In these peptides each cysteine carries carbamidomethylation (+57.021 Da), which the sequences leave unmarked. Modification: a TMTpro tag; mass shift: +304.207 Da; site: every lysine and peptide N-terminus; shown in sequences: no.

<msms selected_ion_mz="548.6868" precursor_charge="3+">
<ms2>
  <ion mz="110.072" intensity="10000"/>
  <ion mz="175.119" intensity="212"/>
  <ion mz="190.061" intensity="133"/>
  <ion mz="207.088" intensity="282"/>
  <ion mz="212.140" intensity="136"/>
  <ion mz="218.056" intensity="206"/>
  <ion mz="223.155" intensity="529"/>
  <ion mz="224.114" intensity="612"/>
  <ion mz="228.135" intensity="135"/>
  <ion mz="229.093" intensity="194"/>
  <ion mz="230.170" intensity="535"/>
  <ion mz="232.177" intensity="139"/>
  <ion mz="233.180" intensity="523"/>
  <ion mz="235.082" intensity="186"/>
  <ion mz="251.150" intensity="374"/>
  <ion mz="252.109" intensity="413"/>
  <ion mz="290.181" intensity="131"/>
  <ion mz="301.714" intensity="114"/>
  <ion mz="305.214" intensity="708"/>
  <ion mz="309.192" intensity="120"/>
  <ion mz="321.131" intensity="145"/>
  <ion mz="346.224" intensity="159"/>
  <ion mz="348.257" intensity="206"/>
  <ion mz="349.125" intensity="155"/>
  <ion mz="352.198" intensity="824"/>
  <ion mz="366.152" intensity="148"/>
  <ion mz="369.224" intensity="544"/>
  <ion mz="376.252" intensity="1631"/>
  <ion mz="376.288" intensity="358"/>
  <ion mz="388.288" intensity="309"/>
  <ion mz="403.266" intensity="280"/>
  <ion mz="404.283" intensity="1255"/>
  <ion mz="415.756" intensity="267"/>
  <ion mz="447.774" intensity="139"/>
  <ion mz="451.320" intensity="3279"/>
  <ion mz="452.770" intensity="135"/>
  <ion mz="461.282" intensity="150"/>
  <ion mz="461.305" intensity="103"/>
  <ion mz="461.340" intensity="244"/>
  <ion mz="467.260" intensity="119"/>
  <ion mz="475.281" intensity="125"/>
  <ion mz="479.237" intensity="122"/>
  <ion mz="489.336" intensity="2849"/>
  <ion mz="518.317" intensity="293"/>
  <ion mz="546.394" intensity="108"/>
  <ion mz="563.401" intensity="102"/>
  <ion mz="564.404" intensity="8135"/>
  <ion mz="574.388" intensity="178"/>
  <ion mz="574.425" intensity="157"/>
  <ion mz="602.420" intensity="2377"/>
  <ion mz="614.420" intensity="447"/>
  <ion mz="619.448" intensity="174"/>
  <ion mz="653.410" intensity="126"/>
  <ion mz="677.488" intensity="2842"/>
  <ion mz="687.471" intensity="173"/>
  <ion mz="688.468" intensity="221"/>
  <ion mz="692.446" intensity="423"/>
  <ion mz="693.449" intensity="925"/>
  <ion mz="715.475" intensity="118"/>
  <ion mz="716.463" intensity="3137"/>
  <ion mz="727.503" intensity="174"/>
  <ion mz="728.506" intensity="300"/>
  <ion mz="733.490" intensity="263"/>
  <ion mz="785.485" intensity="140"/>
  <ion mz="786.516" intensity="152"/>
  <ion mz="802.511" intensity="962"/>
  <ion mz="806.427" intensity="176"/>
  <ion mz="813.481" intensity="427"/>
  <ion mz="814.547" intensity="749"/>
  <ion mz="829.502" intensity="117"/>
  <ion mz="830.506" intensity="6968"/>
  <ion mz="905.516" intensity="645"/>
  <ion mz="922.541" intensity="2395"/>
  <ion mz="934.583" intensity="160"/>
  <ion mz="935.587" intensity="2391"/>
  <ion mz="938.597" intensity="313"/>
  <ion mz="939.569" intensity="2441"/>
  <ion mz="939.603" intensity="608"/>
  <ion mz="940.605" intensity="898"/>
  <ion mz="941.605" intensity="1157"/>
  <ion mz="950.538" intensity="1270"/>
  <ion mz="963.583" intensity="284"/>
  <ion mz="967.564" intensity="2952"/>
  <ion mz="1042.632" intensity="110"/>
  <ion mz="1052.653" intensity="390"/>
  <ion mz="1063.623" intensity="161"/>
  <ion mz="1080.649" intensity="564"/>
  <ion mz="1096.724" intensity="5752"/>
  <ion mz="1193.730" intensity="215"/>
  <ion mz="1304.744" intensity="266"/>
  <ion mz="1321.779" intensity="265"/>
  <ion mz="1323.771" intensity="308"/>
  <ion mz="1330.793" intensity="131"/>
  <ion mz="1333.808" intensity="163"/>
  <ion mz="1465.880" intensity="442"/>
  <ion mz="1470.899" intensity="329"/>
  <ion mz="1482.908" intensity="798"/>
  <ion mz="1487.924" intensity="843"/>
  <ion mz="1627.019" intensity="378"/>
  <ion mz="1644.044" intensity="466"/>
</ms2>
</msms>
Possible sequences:
1. ALLNNHILK (very strong)
Modified residues: only the fixed ones; Explained intensity: 65%; Bond coverage: 8 of 8; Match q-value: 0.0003; Protein: Transforming growth factor-beta-induced protein ig-h3 (TGFBI, A0A9F2KUR0); Residues: 300-308; Neutral mass: 1643.039 Da
Ion assignments: 451.320 [y1 +K]; 564.404 [y2 +L]; 677.488 [y3 +I]; 814.547 [y4 +H]; 1042.632 [y6 +NN]; 376.252 [b1 +A]; 489.336 [b2 +L]; 602.420 [b3 +L]; 716.463 [b4 +N]; 830.506 [b5 +N]; 967.564 [b6 +H]; 1080.649 [b7 +I]; 1193.730 [b8 +L]; 546.394 [y2-18]; 813.481 [b5-17]; 950.538 [b6-17]; 475.281 [b6-18^2]; 1063.623 [b7-17]; 348.257 [a1]; 461.340 [a2]; 574.425 [a3]; 688.468 [a4]; 802.511 [a5]; 939.569 [a6]; 1052.653 [a7]; 1644.044 [prec]; 223.155 [internal HI-28]; 224.114 [internal NH-28]; 228.135 [internal LN]; 229.093 [internal NN]; 251.150 [internal HI]; 252.109 [internal NH]; 366.152 [internal NNH]; 479.237 [internal LNNH]; 110.072 [imm(H)]; 305.214 [cleaved tag]

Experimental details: The origin of the sample is Python bivittatus. Sample conditions: material: heart ventricle tissue; mixed: pooled feeding timepoints (TMT multiplex). Digestion of the proteins employed trypsin. Mass spectrometer: Q Exactive HF-X. Where isotope peaks gave a fragment's charge, it was converted to its singly charged m/z.